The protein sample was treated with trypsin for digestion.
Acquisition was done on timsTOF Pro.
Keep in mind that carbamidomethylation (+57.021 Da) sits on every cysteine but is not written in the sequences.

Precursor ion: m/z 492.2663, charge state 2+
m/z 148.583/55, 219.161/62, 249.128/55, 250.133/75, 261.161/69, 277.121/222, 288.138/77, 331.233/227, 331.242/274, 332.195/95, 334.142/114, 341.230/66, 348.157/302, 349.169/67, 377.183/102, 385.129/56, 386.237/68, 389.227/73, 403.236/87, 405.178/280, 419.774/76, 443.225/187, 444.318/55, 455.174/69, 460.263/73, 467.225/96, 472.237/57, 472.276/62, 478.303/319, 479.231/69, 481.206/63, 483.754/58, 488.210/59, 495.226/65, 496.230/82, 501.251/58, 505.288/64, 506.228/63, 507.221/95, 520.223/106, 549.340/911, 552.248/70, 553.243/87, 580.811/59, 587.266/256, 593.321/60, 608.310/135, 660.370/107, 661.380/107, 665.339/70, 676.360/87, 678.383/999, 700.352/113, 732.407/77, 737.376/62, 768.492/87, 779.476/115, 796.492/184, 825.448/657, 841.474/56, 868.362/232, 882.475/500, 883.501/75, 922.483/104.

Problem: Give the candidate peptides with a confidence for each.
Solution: TGFEAFLAK (prob. 99%)

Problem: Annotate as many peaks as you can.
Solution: FL internal at 261.16; FE internal at 277.12; b3-H2O+ at 288.14; y3+ at 331.23; AFL internal at 332.20; GFE internal at 334.14; FEA internal at 348.16; AFLA internal at 403.24; GFEA internal at 405.18; y4+ at 478.30; prec-NH3++ at 483.75; b5-H2O+ at 488.21; FEAF internal at 495.23; b5+ at 506.23; y5+ at 549.34; y6-H2O+ at 660.37; y6+ at 678.38; y7+ at 825.45; y8+ at 882.48

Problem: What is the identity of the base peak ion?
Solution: The annotation at m/z 678.383 is y6+, which stands for the last 6 residues (EAFLAK), charge 1+.

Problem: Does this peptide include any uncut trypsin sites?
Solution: Zero missed sites.